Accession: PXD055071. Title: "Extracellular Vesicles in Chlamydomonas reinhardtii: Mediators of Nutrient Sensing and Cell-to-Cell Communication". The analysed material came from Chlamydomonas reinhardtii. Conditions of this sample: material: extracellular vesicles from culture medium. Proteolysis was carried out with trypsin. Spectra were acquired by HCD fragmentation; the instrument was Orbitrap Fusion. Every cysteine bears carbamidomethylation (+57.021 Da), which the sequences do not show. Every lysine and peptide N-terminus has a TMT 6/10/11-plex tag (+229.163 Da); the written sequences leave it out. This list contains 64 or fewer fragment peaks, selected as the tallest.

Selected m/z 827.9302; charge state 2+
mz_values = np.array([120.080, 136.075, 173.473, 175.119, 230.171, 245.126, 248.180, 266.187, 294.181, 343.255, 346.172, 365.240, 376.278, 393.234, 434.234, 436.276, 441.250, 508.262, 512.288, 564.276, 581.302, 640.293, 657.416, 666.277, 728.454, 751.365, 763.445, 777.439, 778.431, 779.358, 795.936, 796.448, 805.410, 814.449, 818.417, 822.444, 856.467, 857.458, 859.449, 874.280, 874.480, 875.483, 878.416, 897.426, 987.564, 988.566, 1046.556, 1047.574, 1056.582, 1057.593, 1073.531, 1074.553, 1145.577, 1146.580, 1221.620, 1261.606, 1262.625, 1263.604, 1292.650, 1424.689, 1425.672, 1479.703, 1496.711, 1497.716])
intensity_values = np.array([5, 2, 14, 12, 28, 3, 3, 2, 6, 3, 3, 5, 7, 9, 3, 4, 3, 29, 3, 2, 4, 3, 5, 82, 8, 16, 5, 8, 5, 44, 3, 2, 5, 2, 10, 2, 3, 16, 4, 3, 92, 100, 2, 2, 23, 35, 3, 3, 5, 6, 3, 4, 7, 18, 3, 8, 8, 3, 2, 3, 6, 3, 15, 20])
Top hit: YDCLPPVFATSR
Est. probability: 0.99
Molecular formula: C72[13C]4H116N17[15N]O21S | Bond coverage: 8 of 11 | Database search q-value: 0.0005 | From protein: Uncharacterized protein (CHLRE_07g321400v5, A0A2K3DJ22) | Species: Chlamydomonas reinhardtii | Measured neutral mass: 1653.846 Da
Peak labels: F immonium = 120.080; Y immonium = 136.075; y1 = 175.119; tag ion = 230.171; y2-NH3 = 245.126; PPV internal = 294.181; y3-NH3 = 346.172; a1 = 365.240; b1 = 393.234; y4 = 434.234; PPVF internal = 441.250; b2 = 508.262; PPVFA internal = 512.288; y5-NH3 = 564.276; y5 = 581.302; a3 = 640.293; y8-H2O = 856.467; y8-NH3 = 857.458; y8 = 874.480; y8 M+1 = 875.483; y9 = 987.564; a7 = 1046.556; b7 = 1074.553; b8 = 1221.620; y11 = 1262.625; b9 = 1292.650